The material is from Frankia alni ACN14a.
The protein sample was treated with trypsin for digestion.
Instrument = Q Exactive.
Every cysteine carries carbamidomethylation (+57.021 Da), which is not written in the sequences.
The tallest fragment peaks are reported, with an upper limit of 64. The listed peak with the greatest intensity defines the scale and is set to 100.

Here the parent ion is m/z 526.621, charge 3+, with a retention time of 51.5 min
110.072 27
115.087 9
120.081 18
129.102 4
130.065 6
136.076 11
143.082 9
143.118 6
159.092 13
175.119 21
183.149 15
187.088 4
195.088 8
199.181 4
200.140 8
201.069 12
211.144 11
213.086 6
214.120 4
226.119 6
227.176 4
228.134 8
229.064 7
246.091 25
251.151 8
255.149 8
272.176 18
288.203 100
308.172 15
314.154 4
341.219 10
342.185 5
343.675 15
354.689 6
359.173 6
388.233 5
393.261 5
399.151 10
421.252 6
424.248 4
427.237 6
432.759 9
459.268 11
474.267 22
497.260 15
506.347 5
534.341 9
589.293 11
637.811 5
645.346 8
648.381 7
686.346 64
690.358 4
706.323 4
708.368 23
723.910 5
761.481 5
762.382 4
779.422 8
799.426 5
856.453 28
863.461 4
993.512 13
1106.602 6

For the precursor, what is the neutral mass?
1576.841 Da. Working: subtract the proton mass 1.00728 from the m/z, then multiply by 3.

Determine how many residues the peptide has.
Number of residues: 14.

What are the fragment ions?
  175.12 y1
  288.20 y2
  474.27 y4
  589.29 y5
  686.35 y6
  343.68 y6 2+
  799.43 y7
  856.45 y8
  993.51 y9
  497.26 y9 2+
  1106.60 y10
  723.91 y13 2+
  246.09 b2
  359.17 b3
  779.42 b7
  229.06 b2-NH3
  183.15 int IP-CO
  195.09 int HG
  199.18 int LL-CO
  200.14 int NL-CO
  211.14 int IP
  213.09 int PD
  227.18 int LL
  228.13 int NL
  251.15 int LH
  308.17 int LHG
  341.22 int NLL
  399.15 int PDAD
  421.25 int LLHG
  110.07 immonium H

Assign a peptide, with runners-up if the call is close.
MNLLLHGIPDADIR
P(correct): 99%

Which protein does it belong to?
site-specific DNA-methyltransferase (adenine-specific) (FRAAL4992, Q0RFV7), residues 256 to 269.

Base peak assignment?
You are looking at y2 at m/z 288.203, which corresponds to the last 2 residues (IR), charge 1+.